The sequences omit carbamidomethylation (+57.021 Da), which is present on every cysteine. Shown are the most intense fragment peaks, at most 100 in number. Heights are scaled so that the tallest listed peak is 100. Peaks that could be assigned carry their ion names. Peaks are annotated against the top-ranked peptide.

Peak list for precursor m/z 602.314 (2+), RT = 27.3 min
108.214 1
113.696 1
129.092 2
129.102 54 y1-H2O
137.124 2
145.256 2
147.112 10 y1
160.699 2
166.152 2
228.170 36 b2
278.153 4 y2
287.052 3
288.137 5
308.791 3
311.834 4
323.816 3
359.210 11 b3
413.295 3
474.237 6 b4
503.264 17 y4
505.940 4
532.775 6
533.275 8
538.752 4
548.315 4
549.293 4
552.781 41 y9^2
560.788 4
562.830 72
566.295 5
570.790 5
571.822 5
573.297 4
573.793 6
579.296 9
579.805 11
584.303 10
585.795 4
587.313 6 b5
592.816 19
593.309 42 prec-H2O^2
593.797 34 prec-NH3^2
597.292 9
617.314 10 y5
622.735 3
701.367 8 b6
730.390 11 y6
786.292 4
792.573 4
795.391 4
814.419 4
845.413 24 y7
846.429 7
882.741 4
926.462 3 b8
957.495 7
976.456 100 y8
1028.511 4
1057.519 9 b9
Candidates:
- VKMDLNPQMK [near certain]
Modifications: none
Chemical formula: C51H90N14O15S2
Calculated mass: 1202.6152 Da
Intensity explained: 61%
Bond coverage: 8 of 9
Neutral mass: 1202.613 Da
Order not shown by the fragments: P7-Q8

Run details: Conditions of this sample: run type: standard. Fragmentation by HCD. These are synthetic peptides, not a digest.